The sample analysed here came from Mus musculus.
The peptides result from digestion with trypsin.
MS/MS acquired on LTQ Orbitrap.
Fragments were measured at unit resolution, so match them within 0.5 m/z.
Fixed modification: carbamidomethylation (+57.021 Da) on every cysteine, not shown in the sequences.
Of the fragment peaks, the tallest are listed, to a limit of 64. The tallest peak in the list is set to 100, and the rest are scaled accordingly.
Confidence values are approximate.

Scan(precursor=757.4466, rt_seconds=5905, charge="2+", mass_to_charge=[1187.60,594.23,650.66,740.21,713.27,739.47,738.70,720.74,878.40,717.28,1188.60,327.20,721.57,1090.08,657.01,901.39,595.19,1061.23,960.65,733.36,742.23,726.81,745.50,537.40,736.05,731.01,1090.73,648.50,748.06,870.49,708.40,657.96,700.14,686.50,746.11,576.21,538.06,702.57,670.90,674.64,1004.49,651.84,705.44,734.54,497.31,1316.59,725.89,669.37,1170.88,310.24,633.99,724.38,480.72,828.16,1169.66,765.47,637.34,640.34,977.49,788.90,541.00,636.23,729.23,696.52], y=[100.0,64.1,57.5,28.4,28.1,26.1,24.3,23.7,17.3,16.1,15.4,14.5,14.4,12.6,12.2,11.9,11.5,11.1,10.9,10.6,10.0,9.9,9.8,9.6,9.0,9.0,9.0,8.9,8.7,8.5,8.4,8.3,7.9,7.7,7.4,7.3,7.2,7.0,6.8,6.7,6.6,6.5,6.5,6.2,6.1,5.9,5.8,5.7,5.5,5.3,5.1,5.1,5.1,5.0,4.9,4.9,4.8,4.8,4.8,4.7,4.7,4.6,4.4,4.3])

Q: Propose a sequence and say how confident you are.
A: NVLPVLNNLLENR[Label:13C(6)] (prob. 99%)

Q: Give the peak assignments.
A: 537.40 is y4 | 878.40 is y7 | 1187.60 is y10 | 594.23 is y10 2+ | 327.20 is b3 | 636.23 is b6 | 977.49 is b9 | 1169.66 is y10-H2O | 310.24 is b3-NH3 | 733.36 is b7-NH3 | 960.65 is b9-NH3 | 1316.59 is b12-NH3 | 650.66 is y5 or y11 2+ | 1090.73 is b10 or y9 | 734.54 is b7-NH3 isotope | 1188.60 is y10 isotope

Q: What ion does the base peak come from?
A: For m/z 1187.60, the assignment is y10: the last 10 residues (PVLNNLLENR), charge 1+.

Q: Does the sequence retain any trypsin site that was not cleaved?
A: None were missed.